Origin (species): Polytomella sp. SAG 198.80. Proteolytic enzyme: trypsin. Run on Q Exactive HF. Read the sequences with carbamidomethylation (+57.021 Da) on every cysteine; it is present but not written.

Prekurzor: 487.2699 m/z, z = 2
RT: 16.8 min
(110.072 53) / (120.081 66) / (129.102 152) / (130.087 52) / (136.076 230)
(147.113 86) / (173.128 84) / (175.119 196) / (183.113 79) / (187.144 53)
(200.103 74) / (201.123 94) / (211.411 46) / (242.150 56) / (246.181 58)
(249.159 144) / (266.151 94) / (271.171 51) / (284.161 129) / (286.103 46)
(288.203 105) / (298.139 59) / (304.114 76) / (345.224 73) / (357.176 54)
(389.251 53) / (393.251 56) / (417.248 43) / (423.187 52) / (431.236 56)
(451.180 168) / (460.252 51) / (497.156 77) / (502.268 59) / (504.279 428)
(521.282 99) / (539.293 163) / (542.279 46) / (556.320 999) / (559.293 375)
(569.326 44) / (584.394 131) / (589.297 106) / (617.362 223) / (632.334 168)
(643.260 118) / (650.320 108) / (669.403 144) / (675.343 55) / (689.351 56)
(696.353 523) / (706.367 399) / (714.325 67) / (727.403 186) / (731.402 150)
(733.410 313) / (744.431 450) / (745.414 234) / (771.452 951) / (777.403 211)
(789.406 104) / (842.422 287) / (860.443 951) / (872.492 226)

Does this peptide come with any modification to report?
No.

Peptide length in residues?
8 residues in total.

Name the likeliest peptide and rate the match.
IDQISELR, probability 99%

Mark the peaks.
175.119,y1
201.123,a2
288.203,y2
357.176,b3
417.248,y3
504.279,y4
539.293,b5-H2O
617.362,y5
727.403,y6-H2O
745.414,y6
842.422,y7-H2O
860.443,y7

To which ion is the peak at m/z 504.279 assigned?
m/z 504.279, ion y4, the last 4 residues (SELR), charge 1+.

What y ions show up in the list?
y1, y2, y3, y4, y5, y6 and y7.